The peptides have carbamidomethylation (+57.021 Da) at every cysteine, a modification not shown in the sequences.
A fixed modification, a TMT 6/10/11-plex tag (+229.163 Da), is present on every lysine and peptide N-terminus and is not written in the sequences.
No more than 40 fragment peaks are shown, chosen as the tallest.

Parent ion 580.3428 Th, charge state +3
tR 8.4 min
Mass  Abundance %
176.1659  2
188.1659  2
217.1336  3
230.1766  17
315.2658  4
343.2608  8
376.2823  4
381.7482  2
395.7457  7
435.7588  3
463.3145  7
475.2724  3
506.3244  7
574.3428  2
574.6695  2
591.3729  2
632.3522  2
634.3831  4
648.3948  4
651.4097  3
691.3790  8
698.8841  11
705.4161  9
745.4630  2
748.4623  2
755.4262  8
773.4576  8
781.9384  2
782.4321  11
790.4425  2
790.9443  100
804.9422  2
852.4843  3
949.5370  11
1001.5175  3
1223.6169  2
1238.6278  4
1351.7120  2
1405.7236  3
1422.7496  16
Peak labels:
y1+ 376.2823
y2+ 463.3145
y3+ 591.3729
y4+ 648.3948
y5+ 705.4161
y6+ 852.4843
y7+ 949.5370
y7++ 475.2724
y10++ 698.8841
b1+ 343.2608
b2+ 506.3244
b3+ 634.3831
b4++ 395.7457
b4-NH3+ 773.4576
b5-NH3++ 435.7588
a1+ 315.2658
precursor-H2O+++ 574.3428
precursor-NH3+++ 574.6695
Peptide call: IYQRPFGGQSK
ID confidence: firm
Other possibilities: none
Mods: only the fixed ones | Molecular formula: C74[13C]8H129N19[15N]2O20 | Mass error: +7.7 ppm | Intensity explained: 33% | Bonds covered: 10 of 10 | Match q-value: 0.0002 | Taxon: Escherichia coli | Neutral mass: 1738.007 Da

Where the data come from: Organism: Escherichia coli. Sample conditions: strain: DH5-alpha; material: cell lysate digest; medium: LB broth. Proteins were proteolysed with trypsin. Precursors were fragmented using HCD; instrument: Orbitrap Fusion.